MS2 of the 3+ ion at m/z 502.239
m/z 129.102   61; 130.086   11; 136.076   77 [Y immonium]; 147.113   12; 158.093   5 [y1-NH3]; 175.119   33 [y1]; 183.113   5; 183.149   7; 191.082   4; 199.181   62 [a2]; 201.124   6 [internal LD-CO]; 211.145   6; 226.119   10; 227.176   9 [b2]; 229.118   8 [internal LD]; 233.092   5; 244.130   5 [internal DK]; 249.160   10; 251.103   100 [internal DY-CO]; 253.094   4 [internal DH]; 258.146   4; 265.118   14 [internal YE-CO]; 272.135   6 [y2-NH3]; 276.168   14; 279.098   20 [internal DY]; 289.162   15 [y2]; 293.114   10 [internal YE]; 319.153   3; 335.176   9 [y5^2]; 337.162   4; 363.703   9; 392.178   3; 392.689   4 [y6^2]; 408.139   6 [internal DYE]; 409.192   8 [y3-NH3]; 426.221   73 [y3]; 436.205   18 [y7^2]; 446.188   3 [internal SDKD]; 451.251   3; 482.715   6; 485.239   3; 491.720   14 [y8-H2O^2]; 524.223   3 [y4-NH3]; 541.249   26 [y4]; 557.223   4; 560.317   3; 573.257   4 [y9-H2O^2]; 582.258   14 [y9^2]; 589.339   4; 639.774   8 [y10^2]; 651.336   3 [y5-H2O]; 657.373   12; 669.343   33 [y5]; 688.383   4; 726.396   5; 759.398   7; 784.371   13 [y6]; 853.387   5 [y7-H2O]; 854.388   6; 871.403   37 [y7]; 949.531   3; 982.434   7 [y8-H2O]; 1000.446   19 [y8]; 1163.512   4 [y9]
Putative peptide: LLDYESDKDHNR
Probability correct: 0.99
Matched intensity: 75%; Backbone bonds with an ion: 10 of 11; Protein: glutamate formimidoyltransferase (TDE_0296, Q73QZ7); Residues: 36-47; Measured neutral mass: 1503.695 Da; Residues the ladder does not order: none

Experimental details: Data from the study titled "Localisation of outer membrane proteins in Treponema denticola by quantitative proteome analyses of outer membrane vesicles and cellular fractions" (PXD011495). Sample from Treponema denticola ATCC 35405. Sample details: strain: ATCC 35405. The enzyme used for digestion was trypsin. Mass spectrometer Q Exactive, fragmentation HCD.